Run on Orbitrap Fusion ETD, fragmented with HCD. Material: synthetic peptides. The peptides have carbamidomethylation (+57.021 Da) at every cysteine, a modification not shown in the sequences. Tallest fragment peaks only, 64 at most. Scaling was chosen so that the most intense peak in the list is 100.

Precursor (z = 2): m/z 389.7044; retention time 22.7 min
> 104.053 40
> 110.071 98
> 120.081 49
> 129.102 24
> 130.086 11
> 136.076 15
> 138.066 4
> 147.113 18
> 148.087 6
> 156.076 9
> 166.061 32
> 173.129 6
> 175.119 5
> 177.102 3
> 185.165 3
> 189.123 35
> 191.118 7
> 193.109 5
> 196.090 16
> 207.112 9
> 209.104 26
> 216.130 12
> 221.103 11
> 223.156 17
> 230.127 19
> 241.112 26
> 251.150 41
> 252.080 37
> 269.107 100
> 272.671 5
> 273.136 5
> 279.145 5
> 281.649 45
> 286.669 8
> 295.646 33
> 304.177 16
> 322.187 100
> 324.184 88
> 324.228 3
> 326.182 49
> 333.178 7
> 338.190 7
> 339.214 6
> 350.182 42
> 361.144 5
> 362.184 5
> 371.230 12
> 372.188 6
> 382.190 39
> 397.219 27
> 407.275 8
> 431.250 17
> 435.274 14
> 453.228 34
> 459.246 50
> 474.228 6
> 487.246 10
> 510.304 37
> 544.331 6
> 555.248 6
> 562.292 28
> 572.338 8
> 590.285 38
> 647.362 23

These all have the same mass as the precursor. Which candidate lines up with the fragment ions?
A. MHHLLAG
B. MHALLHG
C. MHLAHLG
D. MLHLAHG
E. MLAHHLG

C
Counting the matched b and y ions gives 4 for A, 6 for B, 11 for C, 4 for D and 7 for E.

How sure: 99%
Peaks accounted for: {"immonium M": 104.05, "immonium H": 110.07, "y2": 189.12, "internal-AH": 209.10, "internal-HL-CO": 223.16, "a2": 241.11, "internal-HL": 251.15, "b2": 269.11, "b5^2+": 295.65, "internal-HLA": 322.19, "y6^2+": 324.18, "y3": 326.18, "b3": 382.19, "y4": 397.22, "internal-LAHL": 435.27, "b4": 453.23, "internal-HLAH": 459.25, "y5": 510.30, "a5": 562.29, "b5": 590.29, "y6": 647.36}